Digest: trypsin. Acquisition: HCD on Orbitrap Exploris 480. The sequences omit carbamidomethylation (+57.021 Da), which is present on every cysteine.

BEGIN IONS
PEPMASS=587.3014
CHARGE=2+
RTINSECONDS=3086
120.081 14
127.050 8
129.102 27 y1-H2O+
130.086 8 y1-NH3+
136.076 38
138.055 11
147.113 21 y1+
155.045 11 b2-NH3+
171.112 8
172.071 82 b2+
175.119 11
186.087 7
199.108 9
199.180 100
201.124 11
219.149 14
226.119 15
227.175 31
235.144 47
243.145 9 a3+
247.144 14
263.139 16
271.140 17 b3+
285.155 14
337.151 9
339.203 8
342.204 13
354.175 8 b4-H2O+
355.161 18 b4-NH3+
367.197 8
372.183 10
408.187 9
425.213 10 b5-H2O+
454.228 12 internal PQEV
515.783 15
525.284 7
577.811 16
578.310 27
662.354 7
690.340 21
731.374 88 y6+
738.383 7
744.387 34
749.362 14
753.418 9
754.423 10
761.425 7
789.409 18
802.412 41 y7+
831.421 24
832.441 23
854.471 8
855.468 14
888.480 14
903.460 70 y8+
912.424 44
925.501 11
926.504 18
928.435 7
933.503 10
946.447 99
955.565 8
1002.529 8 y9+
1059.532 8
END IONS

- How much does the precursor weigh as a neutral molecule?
  The expression (m/z − 1.00728) × 2 evaluates to 1172.588 Da.

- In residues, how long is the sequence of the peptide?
  Residue count: 11.

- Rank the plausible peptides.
  1) GNVTAPQEVMK [high]
Probably co-isolated: LIDSPANSEVK (2+), giving b2+ 227.18, b3+ 342.20, y7+ 744.39, y8+ 831.42, y9+ 946.45, y10+ 1059.53